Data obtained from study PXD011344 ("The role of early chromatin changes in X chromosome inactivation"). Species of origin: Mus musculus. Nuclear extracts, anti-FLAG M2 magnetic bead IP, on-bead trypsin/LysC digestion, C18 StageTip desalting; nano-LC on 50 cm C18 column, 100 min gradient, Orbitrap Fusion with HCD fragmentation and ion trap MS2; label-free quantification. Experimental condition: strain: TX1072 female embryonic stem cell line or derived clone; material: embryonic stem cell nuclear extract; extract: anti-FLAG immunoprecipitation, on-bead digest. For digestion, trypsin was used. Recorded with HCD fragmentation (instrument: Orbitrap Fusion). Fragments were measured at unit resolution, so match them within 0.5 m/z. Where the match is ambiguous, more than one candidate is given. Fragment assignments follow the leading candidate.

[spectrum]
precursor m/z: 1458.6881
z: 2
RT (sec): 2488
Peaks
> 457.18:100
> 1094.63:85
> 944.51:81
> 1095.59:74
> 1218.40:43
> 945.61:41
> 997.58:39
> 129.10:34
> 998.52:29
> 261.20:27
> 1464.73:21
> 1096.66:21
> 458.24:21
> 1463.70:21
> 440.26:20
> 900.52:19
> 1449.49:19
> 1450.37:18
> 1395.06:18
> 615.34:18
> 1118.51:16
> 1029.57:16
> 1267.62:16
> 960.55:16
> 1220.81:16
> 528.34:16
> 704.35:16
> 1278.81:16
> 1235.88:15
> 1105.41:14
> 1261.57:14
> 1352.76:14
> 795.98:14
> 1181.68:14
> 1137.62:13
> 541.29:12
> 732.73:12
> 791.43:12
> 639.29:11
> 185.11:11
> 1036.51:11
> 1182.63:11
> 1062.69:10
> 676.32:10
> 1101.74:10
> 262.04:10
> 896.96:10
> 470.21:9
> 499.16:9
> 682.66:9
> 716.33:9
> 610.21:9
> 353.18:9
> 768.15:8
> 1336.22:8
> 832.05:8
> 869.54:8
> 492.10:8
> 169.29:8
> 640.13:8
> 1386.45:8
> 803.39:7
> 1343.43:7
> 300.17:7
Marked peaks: 261.20: y2 +NK, 457.18: y4 +PV, 528.34: y5 +A, 615.34: y6 +S, 716.33: y7 +T, 803.39: y8 +S, 900.52: y9 +P, 997.58: y10 +P, 1094.63: y11 +P, 1181.68: y12 +S, 1352.76: y27++, 470.21: b4, 541.29: b5 +A, 704.35: b6 +Y, 791.43: b7 +S, 960.55: b19++, 129.10: y1-H2O, 440.26: y4-NH3, 1267.62: y13-NH3, 185.11: a2, 458.24: y4 13C, 998.52: y10 13C, 1182.63: y12 13C
Shortlist:
* VIKEAYSGCSGPVDPECSPPPSTSAPVNK 0.99
PTMs: none
Bonds covered: 15 of 28
Protein's organism: Mus musculus